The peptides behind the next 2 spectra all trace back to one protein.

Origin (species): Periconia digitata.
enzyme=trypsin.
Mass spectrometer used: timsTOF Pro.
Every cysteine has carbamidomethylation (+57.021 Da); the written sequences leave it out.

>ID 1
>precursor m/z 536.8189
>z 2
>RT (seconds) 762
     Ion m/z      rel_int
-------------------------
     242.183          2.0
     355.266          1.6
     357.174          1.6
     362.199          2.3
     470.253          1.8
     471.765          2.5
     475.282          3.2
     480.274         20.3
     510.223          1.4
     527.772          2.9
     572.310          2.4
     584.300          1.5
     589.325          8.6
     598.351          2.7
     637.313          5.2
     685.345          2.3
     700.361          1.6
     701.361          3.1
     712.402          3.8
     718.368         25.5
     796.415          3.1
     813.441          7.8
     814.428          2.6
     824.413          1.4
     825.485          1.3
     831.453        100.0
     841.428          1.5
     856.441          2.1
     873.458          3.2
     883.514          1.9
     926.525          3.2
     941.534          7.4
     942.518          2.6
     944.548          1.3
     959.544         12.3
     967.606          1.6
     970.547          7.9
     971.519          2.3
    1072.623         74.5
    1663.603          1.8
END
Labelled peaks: 362.199 -> y3 +NTK, 475.282 -> y4 +L, 589.325 -> y5 +N, 718.368 -> y6 +E, 831.453 -> y7 +L, 959.544 -> y8 +K, 480.274 -> y8^2, 242.183 -> b2 +IK, 355.266 -> b3 +L, 598.351 -> b5 +EN, 825.485 -> b7 +LN, 926.525 -> b8 +T, 572.310 -> y5-NH3, 700.361 -> y6-H2O, 813.441 -> y7-H2O, 814.428 -> y7-NH3, 941.534 -> y8-H2O, 942.518 -> y8-NH3, 471.765 -> y8-NH3^2, 1072.623 -> precursor, 357.174 -> LEN internal, 470.253 -> LENL internal
Sequence: IKLENLNTK (0.99)

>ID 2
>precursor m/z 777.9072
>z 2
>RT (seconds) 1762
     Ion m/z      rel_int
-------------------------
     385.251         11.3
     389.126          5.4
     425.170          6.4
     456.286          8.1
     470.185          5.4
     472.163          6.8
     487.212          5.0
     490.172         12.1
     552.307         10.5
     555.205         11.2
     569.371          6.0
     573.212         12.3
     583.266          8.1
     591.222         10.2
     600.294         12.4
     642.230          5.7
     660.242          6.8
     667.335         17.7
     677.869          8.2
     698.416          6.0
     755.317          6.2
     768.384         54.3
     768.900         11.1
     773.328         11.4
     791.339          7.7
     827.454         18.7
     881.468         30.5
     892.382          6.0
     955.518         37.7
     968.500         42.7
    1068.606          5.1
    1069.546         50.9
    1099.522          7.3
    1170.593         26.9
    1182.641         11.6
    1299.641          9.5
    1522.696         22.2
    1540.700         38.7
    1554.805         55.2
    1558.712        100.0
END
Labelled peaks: 385.251 -> y3 +PLR, 456.286 -> y4 +A, 569.371 -> y5 +L, 698.416 -> y6 +E, 827.454 -> y7 +E, 955.518 -> y8 +Q, 1068.606 -> y9 +I, 1182.641 -> y10 +N, 677.869 -> y12^2 +TA, 487.212 -> b5, 600.294 -> b6 +I, 1099.522 -> b10, 470.185 -> b5-NH3, 583.266 -> b6-NH3, 768.900 -> precursor-H2O^2, 1554.805 -> precursor
Sequence: AETANIQEELAPLR (0.99)

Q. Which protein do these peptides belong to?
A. Clp R domain-containing protein (PDIGIT_LOCUS9570, A0A9W4XPY2).

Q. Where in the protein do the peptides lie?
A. AETANIQEELAPLR (461-474), IKLENLNTK (492-500).

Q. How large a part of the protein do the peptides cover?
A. 23 of 919 amino acid residues (3%).